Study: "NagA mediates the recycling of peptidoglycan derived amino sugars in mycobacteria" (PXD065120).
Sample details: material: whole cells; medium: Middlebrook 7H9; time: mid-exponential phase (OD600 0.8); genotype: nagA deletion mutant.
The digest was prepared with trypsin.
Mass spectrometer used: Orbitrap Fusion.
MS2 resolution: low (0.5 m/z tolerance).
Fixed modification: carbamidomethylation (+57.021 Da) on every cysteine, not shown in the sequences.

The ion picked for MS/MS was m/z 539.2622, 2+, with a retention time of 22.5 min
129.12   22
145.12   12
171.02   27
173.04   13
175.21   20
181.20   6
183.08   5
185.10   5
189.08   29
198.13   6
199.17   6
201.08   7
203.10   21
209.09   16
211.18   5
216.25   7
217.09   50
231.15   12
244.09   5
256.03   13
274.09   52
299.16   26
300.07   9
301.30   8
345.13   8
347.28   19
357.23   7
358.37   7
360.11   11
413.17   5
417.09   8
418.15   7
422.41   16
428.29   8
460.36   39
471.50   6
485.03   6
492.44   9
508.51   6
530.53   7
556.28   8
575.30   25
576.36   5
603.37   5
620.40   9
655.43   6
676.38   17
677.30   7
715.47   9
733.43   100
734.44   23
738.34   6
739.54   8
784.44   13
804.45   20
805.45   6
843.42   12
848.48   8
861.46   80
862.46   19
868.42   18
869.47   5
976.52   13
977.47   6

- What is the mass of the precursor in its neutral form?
  With 1.00728 as the proton mass, (m/z − 1.00728) × 2 = 1076.510 Da.

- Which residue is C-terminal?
  Arginine, written R.

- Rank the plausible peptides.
  TDGAGTDIATR, firm

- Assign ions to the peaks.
  175.21,y1
189.08,a2
217.09,b2
256.03,b3-H2O
274.09,b3
345.13,b4
347.28,y3
422.41,y9-H2O^2
460.36,y4
575.30,y5
576.36,y5+i
676.38,y6
677.30,y6+i
715.47,y7-H2O
733.43,y7
734.44,y7+i
784.44,b9-H2O
804.45,y8
805.45,y8+i
843.42,y9-H2O
861.46,y9
862.46,y9+i
976.52,y10
977.47,y10+i

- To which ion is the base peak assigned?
  At m/z 733.43: y7, corresponding to the last 7 residues (GTDIATR), charge 1+.

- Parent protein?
  Glycine dehydrogenase (decarboxylating) (gcvP, A0QYF7), residues 448 to 458.

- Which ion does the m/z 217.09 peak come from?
  For m/z 217.09, the assignment is b2: the first 2 residues (TD), charge 1+.